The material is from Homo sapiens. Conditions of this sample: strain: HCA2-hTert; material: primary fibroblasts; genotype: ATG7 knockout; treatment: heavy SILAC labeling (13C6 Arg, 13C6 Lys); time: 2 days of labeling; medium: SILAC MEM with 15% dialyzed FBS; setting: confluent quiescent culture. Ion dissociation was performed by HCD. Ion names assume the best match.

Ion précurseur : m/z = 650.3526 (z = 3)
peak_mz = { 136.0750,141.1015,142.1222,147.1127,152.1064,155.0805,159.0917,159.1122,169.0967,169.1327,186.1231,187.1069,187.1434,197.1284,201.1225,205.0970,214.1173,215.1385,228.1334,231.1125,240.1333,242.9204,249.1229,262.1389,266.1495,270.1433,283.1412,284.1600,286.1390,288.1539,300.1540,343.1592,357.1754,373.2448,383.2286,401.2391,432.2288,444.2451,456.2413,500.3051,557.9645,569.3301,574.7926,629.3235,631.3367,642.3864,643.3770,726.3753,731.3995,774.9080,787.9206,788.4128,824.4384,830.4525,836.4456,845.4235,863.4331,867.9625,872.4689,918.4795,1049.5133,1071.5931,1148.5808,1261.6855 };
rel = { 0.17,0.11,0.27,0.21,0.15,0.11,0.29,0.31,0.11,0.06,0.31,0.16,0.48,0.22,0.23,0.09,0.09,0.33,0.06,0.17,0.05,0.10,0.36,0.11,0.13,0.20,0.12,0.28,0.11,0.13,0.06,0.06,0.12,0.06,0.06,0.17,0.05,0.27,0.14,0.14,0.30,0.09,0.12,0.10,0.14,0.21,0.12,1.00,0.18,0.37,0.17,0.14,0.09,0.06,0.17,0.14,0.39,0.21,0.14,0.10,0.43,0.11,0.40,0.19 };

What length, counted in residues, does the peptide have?
18 residues in total.

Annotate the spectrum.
[(147.1127, "y1 +K"), (444.2451, "y4 +PAE"), (629.3235, "y6 +AN"), (726.3753, "y7 +P"), (863.4331, "y8 +H"), (1049.5133, "y9 +W"), (1148.5808, "y10 +V"), (574.7926, "y10^2+"), (631.3367, "y11^2+ +I"), (731.3995, "y13^2+ +SL"), (774.9080, "y14^2+ +S"), (824.4384, "y15^2+ +V"), (867.9625, "y16^2+ +S"), (918.4795, "y17^2+ +T"), (215.1385, "b2 +LT"), (401.2391, "b4 +SV"), (845.4235, "y8-18"), (197.1284, "b2-18"), (284.1600, "b3-18"), (383.2286, "b4-18"), (187.1434, "a2"), (373.2448, "a4"), (141.1015, "internal PA-28"), (159.1122, "internal SV-28"), (169.0967, "internal PA"), (187.1069, "internal SV"), (201.1225, "internal SL"), (270.1433, "internal TSV-18"), (283.1412, "internal PAN"), (288.1539, "internal TSV"), (159.0917, "Imm-W")]

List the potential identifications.
LTSVSSLIVWHPANPAEK [very high, 99%]